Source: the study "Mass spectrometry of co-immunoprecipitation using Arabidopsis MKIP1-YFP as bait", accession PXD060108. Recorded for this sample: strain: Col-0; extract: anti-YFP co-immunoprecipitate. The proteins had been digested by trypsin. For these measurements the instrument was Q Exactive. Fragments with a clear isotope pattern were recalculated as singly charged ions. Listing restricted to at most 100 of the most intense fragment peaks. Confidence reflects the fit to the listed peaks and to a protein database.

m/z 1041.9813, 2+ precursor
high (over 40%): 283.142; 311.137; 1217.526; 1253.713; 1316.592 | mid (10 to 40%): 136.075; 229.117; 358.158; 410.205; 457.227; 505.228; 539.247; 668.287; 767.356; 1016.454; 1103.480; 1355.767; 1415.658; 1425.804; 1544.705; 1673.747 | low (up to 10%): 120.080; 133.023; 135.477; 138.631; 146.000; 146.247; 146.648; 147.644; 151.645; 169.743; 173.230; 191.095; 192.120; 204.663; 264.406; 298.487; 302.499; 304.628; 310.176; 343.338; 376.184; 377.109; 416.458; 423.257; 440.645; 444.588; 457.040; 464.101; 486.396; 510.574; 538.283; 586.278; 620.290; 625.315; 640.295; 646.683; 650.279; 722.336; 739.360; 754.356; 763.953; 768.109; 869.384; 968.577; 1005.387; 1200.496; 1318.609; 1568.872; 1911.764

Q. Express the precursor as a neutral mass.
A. 2081.948 Da; that is (m/z − 1.00728) times 2.

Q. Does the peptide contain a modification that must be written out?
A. No, nothing to report.

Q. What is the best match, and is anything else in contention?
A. YFVEEVVNSFDESDLYK, 0.99

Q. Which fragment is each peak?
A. immonium F 120.080, immonium Y 136.075, internal VE 229.117, a(2) 283.142, y(2) 310.176, b(2) 311.137, internal VEE 358.158, internal FVE 376.184, b(3) 410.205, y(3) 423.257, internal VEEV 457.227, internal FVEE 505.228, y(4) 538.283, b(4) 539.247, y(5) 625.315, a(5) 640.295, b(5)-H2O 650.279, b(5) 668.287, a(6) 739.360, y(6) 754.356, b(6) 767.356, y(7) 869.384, y(8) 1016.454, y(9) 1103.480, y(10)-NH3 1200.496, y(10) 1217.526, y(11) 1316.592, y(12) 1415.658, y(13) 1544.705, y(14) 1673.747

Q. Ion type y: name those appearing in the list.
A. y2, y3, y4, y5, y6, y7, y8, y9, y10, y11, y12, y13 and y14.

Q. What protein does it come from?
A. Sucrose-phosphate synthase 4 (SPS4, F4JLK2), residues 66 to 82; the same sequence is also encoded elsewhere (other genes: 3).

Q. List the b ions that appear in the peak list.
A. b2, b3, b4, b5 and b6.

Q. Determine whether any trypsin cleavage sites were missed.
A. None were missed.